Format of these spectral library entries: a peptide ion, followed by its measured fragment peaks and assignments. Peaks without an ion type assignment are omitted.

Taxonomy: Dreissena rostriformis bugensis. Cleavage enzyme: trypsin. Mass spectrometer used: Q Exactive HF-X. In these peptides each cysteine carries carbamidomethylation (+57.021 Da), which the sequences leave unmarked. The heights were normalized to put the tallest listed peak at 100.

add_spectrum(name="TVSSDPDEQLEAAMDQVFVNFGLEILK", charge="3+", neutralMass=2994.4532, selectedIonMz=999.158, peak_list={
    1179.674: (100, "y10"),
    173.128: (70, "a2"),
    933.539: (69, "y8"),
    201.124: (57, "b2"),
    1032.608: (45, "y9"),
    672.426: (36, "y6"),
    120.081: (34, "Imm-F"),
    819.497: (31, "y7"),
    490.213: (29, "b5"),
    244.093: (25, "int(DQ)"),
    470.188: (25, "int(PDEQ)"),
    959.393: (23, "b9"),
    375.135: (23, "int(MDQ)"),
    502.324: (22, "y4"),
    260.197: (22, "y2"),
    147.113: (21, "y1"),
    1278.745: (20, "y11"),
    1054.462: (19, "b10-H2O"),
    104.053: (18, "Imm-M"),
    373.282: (17, "y3"),
    712.316: (17, "int(PDEQLE)"),
    247.144: (16, "int(VF)"),
    219.149: (15, "int(VF-CO)"),
    342.130: (13, "int(PDE)"),
    318.112: (13, "int(AMD)"),
    101.072: (12, "Imm-Q"),
    247.076: (12, "int(MD)"),
    290.098: (12, "int(SSD)"),
    1201.532: (11, "b11"),
    583.271: (11, "int(PDEQL)"),
    243.133: (10, "int(LE)")
})
Match confidence: 99%

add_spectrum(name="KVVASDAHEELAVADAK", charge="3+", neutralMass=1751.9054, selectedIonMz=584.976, peak_list={
    129.102: (100, "y1-H2O"),
    218.150: (34, "y2"),
    110.072: (34, "Imm-H"),
    147.113: (32, "y1"),
    130.087: (16, "y1-NH3"),
    763.377: (14, "y15^2"),
    404.216: (12, "y4"),
    945.482: (9, "y9"),
    713.843: (9, "y14^2"),
    201.124: (9, "y2-NH3"),
    333.178: (8, "y3"),
    816.439: (8, "y8"),
    577.296: (8, "y11^2"),
    102.055: (7, "Imm-E"),
    541.776: (6, "y10^2"),
    200.140: (6, "y2-H2O"),
    574.322: (6, "y6")
})
Match confidence: 99%